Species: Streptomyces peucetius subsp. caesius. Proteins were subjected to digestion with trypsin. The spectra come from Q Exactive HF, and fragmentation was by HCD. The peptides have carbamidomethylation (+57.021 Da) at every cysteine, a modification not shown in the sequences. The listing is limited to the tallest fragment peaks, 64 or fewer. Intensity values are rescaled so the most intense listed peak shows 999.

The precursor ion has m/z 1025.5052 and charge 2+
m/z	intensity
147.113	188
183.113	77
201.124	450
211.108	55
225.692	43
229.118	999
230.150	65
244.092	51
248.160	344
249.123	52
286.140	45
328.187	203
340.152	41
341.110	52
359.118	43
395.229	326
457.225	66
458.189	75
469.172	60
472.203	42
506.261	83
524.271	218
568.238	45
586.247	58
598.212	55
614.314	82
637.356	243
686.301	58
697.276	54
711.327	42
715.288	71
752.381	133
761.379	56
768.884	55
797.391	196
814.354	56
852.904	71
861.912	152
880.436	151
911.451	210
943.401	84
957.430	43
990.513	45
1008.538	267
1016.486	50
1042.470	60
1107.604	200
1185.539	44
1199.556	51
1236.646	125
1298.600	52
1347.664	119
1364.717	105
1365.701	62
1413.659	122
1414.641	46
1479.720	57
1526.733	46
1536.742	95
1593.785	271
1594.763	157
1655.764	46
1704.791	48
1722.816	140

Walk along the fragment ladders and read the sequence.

For the precursor at m/z 1025.5052 in charge state 2+, the neutral mass is 2048.996 Da.

The y series goes from the C-terminus, and its starting value is water plus a proton (19.018):
y1 147.113: +128.095 = K
y2 248.160: +101.047 = T
y3 395.229: +147.069 = F
y4 524.271: +129.042 = E
y5 637.356: +113.085 = L/I
y6 752.381: +115.025 = D
y7 880.436: +128.055 = Q
y8 1008.538: +128.102 = K
y9 1107.604: +99.066 = V
y10 1236.646: +129.042 = E
y11 1364.717: +128.071 = Q
y ion 1593.785: +229.068 = a mass that would fit D + N
y ion 1722.816: +129.031 = E
Spacing between the final y ion and MH+: 327.19 = unidentified residues

b ladder as read from the N-terminus, with a proton (1.007) as the base:
b2 229.118: +228.111 = a mass that would fit D + L/I, or E + V, or M + P
b3 328.187: +99.069 = V
b4 457.225: +129.038 = E
b ion 686.301: +229.076 = a mass that would fit D + N
b ion 814.354: +128.053 = Q
b ion 943.401: +129.047 = E
b ion 1042.470: +99.069 = V
b ion 1413.659: +371.189 = unidentified residues
b ion 1526.733: +113.074 = L/I
b ion 1655.764: +129.031 = E
From the end of the b ladder to the whole peptide (MH+, less water): 376.23 = unidentified residues

So far the sequence reads (228.111 Da)VE(229.076 Da)QEVKQDLEFTK, with masses in place of the unread parts. L = Leu or Ile.

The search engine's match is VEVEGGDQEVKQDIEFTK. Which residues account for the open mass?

228.111: VE, 228.111 by calculation
229.076: GGD, 229.070 by calculation
Calculated mass 2048.990 Da; observed 2048.996 Da.

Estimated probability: 0.99
Peak assignments: y1 (147.113); a2 (201.124); b2-H2O (211.108); b2 (229.118); y2-H2O (230.150); int. DQ (244.092); y2 (248.160); int. FT (249.123); int. VEG (286.140); b3 (328.187); int. EGGD (359.118); y3 (395.229); b4 (457.225); int. DQEV (472.203); y4-H2O (506.261); y4 (524.271); y5 (637.356); b7 (686.301); y6 (752.381); y13²⁺ (768.884); y14²⁺ (797.391); b8 (814.354); y15-H2O²⁺ (852.904); y15²⁺ (861.912); y7 (880.436); y16²⁺ (911.451); b9 (943.401); y8 (1008.538); precursor-H2O²⁺ (1016.486); b10 (1042.470); y9 (1107.604); y10 (1236.646); y11-NH3 (1347.664); y11 (1364.717); b13 (1413.659); y12 (1479.720); b14 (1526.733); y13 (1536.742); y14 (1593.785); b15 (1655.764); y15-H2O (1704.791); y15 (1722.816)